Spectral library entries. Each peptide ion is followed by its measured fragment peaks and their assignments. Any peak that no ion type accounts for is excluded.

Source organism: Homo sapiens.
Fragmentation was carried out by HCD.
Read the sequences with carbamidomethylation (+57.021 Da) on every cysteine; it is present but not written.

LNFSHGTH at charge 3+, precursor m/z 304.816
110.072=96 "immonium H"
120.081=100 "immonium F"
138.067=3 "y1-H2O"
156.077=76 "y1"
159.076=3 "int GT"
167.093=4 "int HG-CO"
195.088=13 "int HG"
197.103=4 "int SH-CO"
200.139=5 "a2"
207.113=7 "int FS-CO"
211.105=4 "b2-NH3"
217.097=20 "int FS-H2O"
225.098=18 "int SH"
226.106=28 "y4++"
228.135=4 "b2"
234.123=44 "int NF-CO"
235.107=3 "int FS"
239.114=12 "y2-H2O"
257.124=14 "y2"
260.617=4 "y5-H2O++"
262.119=7 "int NF"
269.622=29 "y5++"
282.120=7 "int SHG"
296.135=15 "y3-H2O"
314.145=42 "y3"
334.151=7 "y6-H2O++"
343.157=15 "y6++"
391.665=14 "y7-NH3++"
400.177=5 "y7++"
433.194=5 "y4-H2O"
451.206=21 "y4"
520.227=7 "y5-H2O"
538.238=26 "y5"
685.307=3 "y6"
Reliability: near certain, 99%

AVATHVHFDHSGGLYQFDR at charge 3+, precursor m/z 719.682
110.072=86 "immonium H"
120.081=8 "immonium F"
136.076=22 "immonium Y"
143.118=100 "a2"
171.113=68 "b2"
175.119=80 "y1"
225.099=10 "int HS"
228.134=6 "int GGL"
237.135=18 "int HV"
239.114=8 "int TH"
242.150=28 "b3"
285.136=7 "int HF"
310.152=23 "int ATH"
338.184=6 "int THV"
343.198=5 "b4"
400.161=6 "int HFD"
409.219=23 "int VATH"
437.216=27 "y3"
452.263=17 "a5"
462.243=6 "b5-H2O"
480.258=26 "b5"
547.271=6 "y4-H2O"
548.244=7 "y4-NH3"
558.274=26 "b10++"
565.275=36 "y4"
579.324=28 "b6"
581.277=20 "y10-H2O++"
590.279=30 "y10++"
592.779=9 "b11-H2O++"
601.789=8 "b11++"
621.298=7 "b12-H2O++"
639.299=28 "y16+++"
647.792=6 "y11++"
658.811=8 "b13++"
659.312=9 "b13++ M+1"
662.978=22 "y17+++"
663.313=41 "y17+++ M+1"
696.000=9 "y18+++"
712.325=8 "y12-H2O++"
713.675=57 "prec-H2O+++"
716.380=19 "b7"
721.329=9 "y12++"
728.335=79 "y5"
780.854=21 "y13-H2O++"
789.861=83 "y13++"
830.390=20 "y14-H2O++"
830.876=7 "y14-NH3++"
839.396=45 "y14++"
841.417=21 "y6"
898.446=29 "y7"
898.917=8 "y15-H2O++"
907.923=41 "y15++"
955.466=91 "y8"
958.447=28 "y16++"
978.479=28 "b9"
984.961=24 "y17-H2O++"
993.966=76 "y17++"
1042.496=95 "y9"
1179.569=31 "y10"
1441.660=9 "y12"
1578.700=9 "y13"
Reliability: near certain, 99%

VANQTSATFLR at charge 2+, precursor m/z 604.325
84.045=4 "immonium Q-NH3"
86.097=31 "immonium L/I"
87.056=20 "immonium N"
101.071=10 "immonium Q"
112.087=3 "immonium R-NH3"
120.081=17 "immonium F"
143.118=37 "a2"
158.092=2 "y1-NH3"
171.112=35 "b2"
175.119=21 "y1"
186.087=9 "int AN"
243.109=33 "int NQ"
285.155=16 "b3"
288.202=8 "y2"
314.146=3 "int ANQ"
326.145=3 "int NQT-H2O"
344.155=4 "int NQT"
396.187=3 "b4-NH3"
413.218=3 "b4"
435.270=12 "y3"
453.245=13 "y8-H2O++"
510.266=11 "y9-H2O++"
536.319=20 "y4"
595.809=7 "prec-NH3++"
607.357=26 "y5"
694.386=72 "y6"
777.418=3 "y7-H2O"
795.435=100 "y7"
905.479=4 "y8-H2O"
906.463=13 "y8-NH3"
923.490=24 "y8"
1020.506=12 "y9-NH3"
1037.541=24 "y9"
1091.552=4 "y10-NH3"
1108.569=13 "y10"
Reliability: near certain, 99%

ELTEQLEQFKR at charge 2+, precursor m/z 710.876
120.081=19 "immonium F"
175.119=86 "y1"
203.103=12 "int TE-CO"
213.087=11 "int TE-H2O"
215.139=100 "a2"
225.123=24 "b2-H2O"
231.097=28 "int TE"
240.099=11 "int EQ-H2O"
243.134=35 "b2"
258.109=15 "int EQ"
276.170=6 "int FK"
303.214=18 "y2"
326.171=32 "b3-H2O"
359.156=17 "int TEQ"
371.192=6 "int EQL"
450.281=25 "y3"
455.213=10 "b4-H2O"
472.239=5 "int LTEQ"
561.315=6 "y4-NH3"
578.341=34 "y4"
707.383=56 "y5"
820.465=74 "y6"
931.504=12 "y7-NH3"
948.523=50 "y7"
1060.541=7 "y8-NH3"
1077.569=42 "y8"
1161.592=7 "y9-NH3"
1178.616=54 "y9"
Reliability: near certain, 99%